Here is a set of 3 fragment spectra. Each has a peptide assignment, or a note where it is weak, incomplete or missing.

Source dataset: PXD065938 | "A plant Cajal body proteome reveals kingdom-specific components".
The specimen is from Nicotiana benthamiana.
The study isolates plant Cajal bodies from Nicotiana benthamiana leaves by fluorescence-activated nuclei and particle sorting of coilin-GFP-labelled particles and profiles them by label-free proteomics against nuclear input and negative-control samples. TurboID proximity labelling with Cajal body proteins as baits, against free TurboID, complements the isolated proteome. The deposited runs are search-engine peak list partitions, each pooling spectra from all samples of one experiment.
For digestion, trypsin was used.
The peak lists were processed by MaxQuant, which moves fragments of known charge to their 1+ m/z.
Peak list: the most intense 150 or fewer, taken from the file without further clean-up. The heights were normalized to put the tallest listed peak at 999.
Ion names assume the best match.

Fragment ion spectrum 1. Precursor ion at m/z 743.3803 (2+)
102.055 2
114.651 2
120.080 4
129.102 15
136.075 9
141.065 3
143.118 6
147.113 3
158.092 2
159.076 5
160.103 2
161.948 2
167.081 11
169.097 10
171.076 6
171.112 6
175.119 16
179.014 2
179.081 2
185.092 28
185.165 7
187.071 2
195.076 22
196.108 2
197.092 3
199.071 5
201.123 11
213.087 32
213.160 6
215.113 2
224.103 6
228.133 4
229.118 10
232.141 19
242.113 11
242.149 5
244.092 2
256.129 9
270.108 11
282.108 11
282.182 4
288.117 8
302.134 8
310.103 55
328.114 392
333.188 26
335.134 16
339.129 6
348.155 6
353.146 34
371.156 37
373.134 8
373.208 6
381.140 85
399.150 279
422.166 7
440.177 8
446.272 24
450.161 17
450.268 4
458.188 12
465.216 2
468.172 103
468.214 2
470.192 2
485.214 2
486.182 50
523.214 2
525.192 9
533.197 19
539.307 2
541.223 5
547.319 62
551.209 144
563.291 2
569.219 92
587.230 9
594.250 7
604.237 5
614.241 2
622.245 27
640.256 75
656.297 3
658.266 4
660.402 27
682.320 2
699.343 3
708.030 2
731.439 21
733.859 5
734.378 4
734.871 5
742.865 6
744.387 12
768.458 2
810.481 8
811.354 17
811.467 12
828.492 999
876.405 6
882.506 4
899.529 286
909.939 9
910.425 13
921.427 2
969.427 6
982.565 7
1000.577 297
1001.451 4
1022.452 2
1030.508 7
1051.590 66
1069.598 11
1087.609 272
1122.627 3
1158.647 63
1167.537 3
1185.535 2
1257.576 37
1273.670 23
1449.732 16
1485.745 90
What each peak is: no assignments
Likeliest peptide: unassigned
Precursor neutral mass: 1484.746 Da

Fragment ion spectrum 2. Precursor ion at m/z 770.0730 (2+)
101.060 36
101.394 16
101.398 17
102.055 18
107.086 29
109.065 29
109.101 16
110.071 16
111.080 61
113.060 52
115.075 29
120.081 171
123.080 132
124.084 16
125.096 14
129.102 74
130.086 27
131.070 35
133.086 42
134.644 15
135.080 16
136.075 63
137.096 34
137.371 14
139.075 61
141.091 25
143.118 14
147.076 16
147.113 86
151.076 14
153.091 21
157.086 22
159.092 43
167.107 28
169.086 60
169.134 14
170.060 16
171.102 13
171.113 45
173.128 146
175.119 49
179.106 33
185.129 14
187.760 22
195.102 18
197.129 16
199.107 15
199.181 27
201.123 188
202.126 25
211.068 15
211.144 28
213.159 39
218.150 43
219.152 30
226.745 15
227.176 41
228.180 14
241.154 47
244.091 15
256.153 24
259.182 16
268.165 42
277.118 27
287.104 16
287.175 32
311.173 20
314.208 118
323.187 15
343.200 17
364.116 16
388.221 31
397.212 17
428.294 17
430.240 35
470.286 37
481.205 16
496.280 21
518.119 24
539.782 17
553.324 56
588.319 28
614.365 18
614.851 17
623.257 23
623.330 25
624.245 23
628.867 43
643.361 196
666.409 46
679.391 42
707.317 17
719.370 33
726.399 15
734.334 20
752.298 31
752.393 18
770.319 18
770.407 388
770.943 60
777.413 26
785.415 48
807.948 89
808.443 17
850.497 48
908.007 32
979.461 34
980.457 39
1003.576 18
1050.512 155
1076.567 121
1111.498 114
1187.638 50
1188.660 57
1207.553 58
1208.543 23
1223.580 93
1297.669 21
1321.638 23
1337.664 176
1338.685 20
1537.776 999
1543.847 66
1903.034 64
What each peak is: no assignments
Likeliest peptide: none found
Precursor neutral mass: 1538.131 Da

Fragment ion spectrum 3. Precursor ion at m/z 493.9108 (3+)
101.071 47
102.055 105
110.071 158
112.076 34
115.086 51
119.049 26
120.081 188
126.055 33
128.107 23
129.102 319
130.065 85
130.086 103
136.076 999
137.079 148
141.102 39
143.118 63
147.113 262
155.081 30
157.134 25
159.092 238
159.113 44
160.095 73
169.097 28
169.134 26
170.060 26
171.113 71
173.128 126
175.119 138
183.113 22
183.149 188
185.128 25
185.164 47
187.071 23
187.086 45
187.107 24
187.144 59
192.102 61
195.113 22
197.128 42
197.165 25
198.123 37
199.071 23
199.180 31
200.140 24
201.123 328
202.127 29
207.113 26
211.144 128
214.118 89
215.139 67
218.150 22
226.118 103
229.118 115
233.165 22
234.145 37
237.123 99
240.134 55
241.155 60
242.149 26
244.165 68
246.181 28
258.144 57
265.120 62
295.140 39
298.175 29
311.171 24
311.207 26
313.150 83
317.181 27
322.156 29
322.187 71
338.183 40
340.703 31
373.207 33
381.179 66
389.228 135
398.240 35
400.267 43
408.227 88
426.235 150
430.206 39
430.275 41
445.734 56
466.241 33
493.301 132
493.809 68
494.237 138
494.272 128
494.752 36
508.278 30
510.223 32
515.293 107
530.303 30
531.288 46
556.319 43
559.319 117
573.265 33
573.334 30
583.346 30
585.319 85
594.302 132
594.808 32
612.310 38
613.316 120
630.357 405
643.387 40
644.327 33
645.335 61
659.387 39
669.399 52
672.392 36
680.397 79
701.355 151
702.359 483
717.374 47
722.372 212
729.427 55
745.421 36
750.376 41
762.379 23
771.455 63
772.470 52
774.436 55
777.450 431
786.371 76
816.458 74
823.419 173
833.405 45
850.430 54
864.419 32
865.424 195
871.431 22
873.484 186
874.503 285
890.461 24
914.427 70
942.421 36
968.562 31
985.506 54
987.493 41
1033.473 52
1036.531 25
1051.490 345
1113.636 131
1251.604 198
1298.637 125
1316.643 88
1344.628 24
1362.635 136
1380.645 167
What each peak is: 147.113: y1, 381.179: y3, 510.223: y4, 786.371: y6, 914.427: y7, 1051.490: y8, 1251.604: y10, 1380.645: y11, 229.118: b2, 129.102: y1-H2O, 130.086: y1-NH3, 317.181: y3-CH4SO, 722.372: y6-CH4SO, 850.430: y7-CH4SO, 987.493: y8-CH4SO, 1033.473: y8-H2O, 1316.643: y11-CH4SO, 1362.635: y11-H2O, 201.123: a2, 338.183: internal-SIH, 466.241: internal-SIHQ, 101.071: imm(Q), 102.055: imm(E), 110.071: imm(H), 136.076: imm(Y), 137.079: imm(Y) M+1, 202.127: a2 M+1
Likeliest peptide: VESIHQYIESM[+15.9949]K
Est. probability: 80%
Precursor neutral mass: 1478.711 Da